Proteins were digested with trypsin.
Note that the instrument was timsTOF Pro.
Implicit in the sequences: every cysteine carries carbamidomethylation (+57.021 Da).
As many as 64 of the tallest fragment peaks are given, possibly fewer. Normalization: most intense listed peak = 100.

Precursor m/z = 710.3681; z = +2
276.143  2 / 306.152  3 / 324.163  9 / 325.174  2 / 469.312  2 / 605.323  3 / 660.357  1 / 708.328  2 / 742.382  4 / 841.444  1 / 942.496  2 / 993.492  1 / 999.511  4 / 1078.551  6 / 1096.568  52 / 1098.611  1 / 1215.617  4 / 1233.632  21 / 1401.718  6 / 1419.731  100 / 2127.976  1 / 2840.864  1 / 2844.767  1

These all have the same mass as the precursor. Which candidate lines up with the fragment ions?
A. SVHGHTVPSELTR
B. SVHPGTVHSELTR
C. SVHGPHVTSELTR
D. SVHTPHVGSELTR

Best fit: B
Tally of matched b and y ions: 4 for A, 8 for B, 5 for C and 4 for D.

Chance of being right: 99%
Peak labels: [(306.152, "b(3)-18"), (324.163, "b(3)"), (605.323, "y(5)"), (660.357, "b(7)-18"), (742.382, "y(6)"), (841.444, "y(7)"), (942.496, "y(8)"), (999.511, "y(9)"), (1078.551, "y(10)-18"), (1096.568, "y(10)"), (1215.617, "y(11)-18"), (1233.632, "y(11)"), (1419.731, "p")]